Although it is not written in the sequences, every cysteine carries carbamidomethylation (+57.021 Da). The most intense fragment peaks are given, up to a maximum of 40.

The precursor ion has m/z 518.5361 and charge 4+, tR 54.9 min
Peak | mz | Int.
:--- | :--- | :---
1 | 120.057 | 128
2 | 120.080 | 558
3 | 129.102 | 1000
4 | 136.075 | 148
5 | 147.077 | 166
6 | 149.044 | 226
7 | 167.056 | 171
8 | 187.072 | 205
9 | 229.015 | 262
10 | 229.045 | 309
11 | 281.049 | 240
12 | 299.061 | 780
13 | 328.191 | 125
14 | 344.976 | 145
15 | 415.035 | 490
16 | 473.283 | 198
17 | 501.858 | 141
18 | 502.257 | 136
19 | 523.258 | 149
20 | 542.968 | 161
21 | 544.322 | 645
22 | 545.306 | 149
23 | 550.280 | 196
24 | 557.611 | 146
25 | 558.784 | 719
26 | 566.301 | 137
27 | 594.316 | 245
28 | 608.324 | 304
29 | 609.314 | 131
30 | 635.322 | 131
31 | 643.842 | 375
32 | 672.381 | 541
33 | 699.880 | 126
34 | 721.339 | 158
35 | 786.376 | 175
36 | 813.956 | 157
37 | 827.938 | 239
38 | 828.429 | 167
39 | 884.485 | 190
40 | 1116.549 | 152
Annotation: y4+ 473.283, y5+ +A 544.322, y6+ +Q 672.381, b9++ 523.258, b10+ +A 1116.549, b10++ 558.784, b11++ +V 608.324, b12++ +A 643.842, y2-NH3+ 187.072, y16-H2O++ 828.429, b10-NH3++ 550.280, b12-NH3++ 635.322
Best hit: KLRTDSQSEAVAIQAIRNA (good, 90%)
Modifications: none; Calculated mass: 2070.1182 Da; Share of listed intensity explained: 35%; Taxon: Homo sapiens

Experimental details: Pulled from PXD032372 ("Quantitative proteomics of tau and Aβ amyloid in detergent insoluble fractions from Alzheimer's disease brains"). Species of origin: Homo sapiens. Sample conditions: material: frontal cortex; clinical group: Alzheimer's disease. Digestion was done with Lys-N. Fragment spectra were generated by HCD and measured on Orbitrap Eclipse.